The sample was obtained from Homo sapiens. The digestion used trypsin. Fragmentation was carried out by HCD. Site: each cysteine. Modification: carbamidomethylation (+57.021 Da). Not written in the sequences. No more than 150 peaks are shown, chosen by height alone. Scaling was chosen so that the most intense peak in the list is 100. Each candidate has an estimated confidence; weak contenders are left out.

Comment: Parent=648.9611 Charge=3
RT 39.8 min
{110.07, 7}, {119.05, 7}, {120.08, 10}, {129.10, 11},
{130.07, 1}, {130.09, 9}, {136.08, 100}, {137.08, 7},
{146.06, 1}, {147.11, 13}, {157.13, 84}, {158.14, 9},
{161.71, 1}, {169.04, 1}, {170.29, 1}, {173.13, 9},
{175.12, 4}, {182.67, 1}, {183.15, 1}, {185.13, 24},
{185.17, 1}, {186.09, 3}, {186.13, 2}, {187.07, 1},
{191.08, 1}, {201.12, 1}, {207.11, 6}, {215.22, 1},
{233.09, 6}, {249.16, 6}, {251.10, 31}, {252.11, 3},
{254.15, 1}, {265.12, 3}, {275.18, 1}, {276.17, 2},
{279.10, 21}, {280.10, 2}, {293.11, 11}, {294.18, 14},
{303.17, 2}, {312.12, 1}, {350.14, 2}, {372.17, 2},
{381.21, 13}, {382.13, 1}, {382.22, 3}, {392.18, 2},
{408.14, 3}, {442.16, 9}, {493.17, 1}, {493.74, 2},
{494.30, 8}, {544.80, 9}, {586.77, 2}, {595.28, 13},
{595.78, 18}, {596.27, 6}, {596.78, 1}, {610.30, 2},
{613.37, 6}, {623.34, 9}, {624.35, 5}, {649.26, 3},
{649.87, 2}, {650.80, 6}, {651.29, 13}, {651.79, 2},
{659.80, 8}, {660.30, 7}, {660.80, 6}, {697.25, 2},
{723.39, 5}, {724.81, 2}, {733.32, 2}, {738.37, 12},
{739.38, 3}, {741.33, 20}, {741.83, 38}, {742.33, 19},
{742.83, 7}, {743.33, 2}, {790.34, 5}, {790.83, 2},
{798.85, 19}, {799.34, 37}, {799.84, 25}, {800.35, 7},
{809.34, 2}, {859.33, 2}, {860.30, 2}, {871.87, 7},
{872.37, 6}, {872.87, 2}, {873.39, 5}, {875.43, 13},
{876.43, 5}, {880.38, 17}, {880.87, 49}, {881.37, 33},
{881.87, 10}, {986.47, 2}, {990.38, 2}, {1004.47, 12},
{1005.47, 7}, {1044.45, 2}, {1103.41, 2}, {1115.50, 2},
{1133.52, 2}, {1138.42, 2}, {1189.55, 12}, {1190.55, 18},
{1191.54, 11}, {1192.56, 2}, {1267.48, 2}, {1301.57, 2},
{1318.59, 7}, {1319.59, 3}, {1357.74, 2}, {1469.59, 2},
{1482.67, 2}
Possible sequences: {"ALYDYEGQEHDELSFK at M+1": "90%"}
Molecular formula: C87H122N20O31; Monoisotopic mass: 1942.8585 Da; Protein match: Protein kinase C and casein kinase substrate in neurons protein 2 (PACSIN2, Q9UNF0); Residues: 433-448; Species: Homo sapiens; Measured neutral mass: 1943.861 Da (M+1 peak)
Peak assignments:
- y1, 147.11
- y2, 294.18
- y3, 381.21
- y4, 494.30
- y5, 623.34
- y6, 738.37
- y7, 875.43
- y8, 1004.47
- y10, 1189.55
- y10++, 595.28
- y11, 1318.59
- y11++, 659.80
- y12++, 741.33
- y13++, 798.85
- y14++, 880.38
- b2, 185.13
- y1-H2O, 129.10
- y1-NH3, 130.09
- y2-H2O, 276.17
- y8-H2O++, 493.74
- y9-NH3, 1115.50
- y10-NH3++, 586.77
- y11-NH3, 1301.57
- y11-H2O++, 650.80
- y13-NH3++, 790.34
- y14-NH3++, 871.87
- a2, 157.13
- internal LS-CO, 173.13
- internal GQ, 186.09
- internal EG, 187.07
- internal LS, 201.12
- internal YD-CO, 251.10
- internal YE-CO, 265.12
- internal YD, 279.10
- internal YE, 293.11
- internal YEG, 350.14
- internal EHD, 382.13
- internal LYD, 392.18
- internal DYE, 408.14
- internal YDY, 442.16
- immonium H, 110.07
- immonium F, 120.08
- immonium Y, 136.08
- immonium Y isotope, 137.08
- a2 isotope, 158.14
- b2 isotope, 186.13
- internal YD-CO isotope, 252.11
- internal YD isotope, 280.10
- y3 isotope, 382.22
- y10++ isotope, 595.78
- y10++ 2nd isotope, 596.27
- y10++ 3rd isotope, 596.78
- y5 isotope, 624.35
- y11-H2O++ isotope, 651.29
- y11-H2O++ 2nd isotope, 651.79
- y6 isotope, 739.38
- y12++ isotope, 741.83
- y12++ 2nd isotope, 742.33
- y12++ 3rd isotope, 742.83
- y13-NH3++ isotope, 790.83
- y13++ isotope, 799.34
- y13++ 2nd isotope, 799.84
- y13++ 3rd isotope, 800.35
- y14-NH3++ isotope, 872.37
- y14-NH3++ 2nd isotope, 872.87
- y7 isotope, 876.43
- y14++ isotope, 880.87
- y14++ 2nd isotope, 881.37
- y14++ 3rd isotope, 881.87
- y8 isotope, 1005.47
- y10 isotope, 1190.55
- y10 2nd isotope, 1191.54
- y11 isotope, 1319.59